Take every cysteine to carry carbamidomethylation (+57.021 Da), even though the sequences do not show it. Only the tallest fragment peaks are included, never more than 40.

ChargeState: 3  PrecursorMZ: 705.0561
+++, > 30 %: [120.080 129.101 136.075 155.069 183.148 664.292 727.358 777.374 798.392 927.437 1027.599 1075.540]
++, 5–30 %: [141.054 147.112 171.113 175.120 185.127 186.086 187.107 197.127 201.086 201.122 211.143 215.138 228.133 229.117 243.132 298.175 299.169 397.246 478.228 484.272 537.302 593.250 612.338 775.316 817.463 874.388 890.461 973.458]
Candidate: FGDPETQVVLPLLESDLLK
Estimated confidence: 0.90
Mods: none
Elemental formula: C97H157N21O31
Calculated mass: 2112.1354 Da
Intensity explained: 27%
Bond coverage: 6 of 18
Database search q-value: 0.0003
Order not shown by the fragments: F1-Q7, P11-L12, L13-L18
Matched peaks: 120.080 Imm-F; 129.101 y1-18; 147.112 y1; 775.316 b7; 817.463 y7; 874.388 b8; 973.458 b9; 1027.599 y9

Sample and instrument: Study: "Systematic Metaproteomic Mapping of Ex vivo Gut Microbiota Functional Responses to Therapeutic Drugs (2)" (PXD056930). Conditions of this sample: organism: human gut metagenome; material: feces (ex vivo cultured gut microbiota). Enzymatic digestion was performed using trypsin. Fragment spectra were generated by HCD and measured on Orbitrap Exploris 480.